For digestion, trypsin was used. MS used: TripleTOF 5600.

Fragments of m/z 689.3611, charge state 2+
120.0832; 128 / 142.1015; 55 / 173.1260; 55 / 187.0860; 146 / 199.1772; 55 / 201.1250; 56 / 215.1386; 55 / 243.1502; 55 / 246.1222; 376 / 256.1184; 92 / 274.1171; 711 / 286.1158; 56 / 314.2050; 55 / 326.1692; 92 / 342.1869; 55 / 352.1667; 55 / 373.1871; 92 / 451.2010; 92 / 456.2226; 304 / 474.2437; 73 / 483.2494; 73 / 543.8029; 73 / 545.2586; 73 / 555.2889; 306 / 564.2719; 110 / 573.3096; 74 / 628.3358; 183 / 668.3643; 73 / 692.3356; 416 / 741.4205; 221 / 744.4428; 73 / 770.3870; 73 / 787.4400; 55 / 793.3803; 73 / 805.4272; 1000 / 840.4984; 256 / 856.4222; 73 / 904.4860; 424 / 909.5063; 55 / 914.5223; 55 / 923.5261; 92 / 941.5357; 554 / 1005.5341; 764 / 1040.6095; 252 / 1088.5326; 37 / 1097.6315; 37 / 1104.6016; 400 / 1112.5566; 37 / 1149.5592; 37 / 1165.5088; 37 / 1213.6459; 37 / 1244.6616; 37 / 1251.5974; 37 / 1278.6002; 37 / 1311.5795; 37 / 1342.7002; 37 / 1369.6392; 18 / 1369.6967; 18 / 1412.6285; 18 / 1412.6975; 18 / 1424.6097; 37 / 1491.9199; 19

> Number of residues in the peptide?
Residues: 11.

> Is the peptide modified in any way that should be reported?
Yes - oxidation on M9.

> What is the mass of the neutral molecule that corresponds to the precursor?
1376.708 Da, i.e. (m/z − 1.00728) × 2.

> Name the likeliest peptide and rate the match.
SWVTVIQLM(ox)ER
Match confidence: 99%

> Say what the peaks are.
805.4272 -> y6 | 1005.5341 -> y8 | 274.1171 -> b2 | 941.5357 -> y8-CH4SO | 904.4860 -> y7 | 692.3356 -> y5 | 1104.6016 -> y9 | 246.1222 -> a2 | 555.2889 -> b5-H2O | 456.2226 -> b4-H2O | 1040.6095 -> y9-CH4SO | 741.4205 -> y6-CH4SO | 628.3358 -> y5-CH4SO | 564.2719 -> y4 | 373.1871 -> b3 | 451.2010 -> y3 | 573.3096 -> b5 | 474.2437 -> b4 | 543.8029 -> y9-H2O++ | 668.3643 -> b6-H2O | 314.2050 -> TVI internal | 909.5063 -> b8-H2O

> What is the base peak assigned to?
The ion y6 accounts for m/z 805.4272: the last 6 residues (IQLMER), charge 1+.

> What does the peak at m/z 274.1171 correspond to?
The peak at m/z 274.1171 is assigned to b2, which represents the first 2 residues (SW), charge 1+.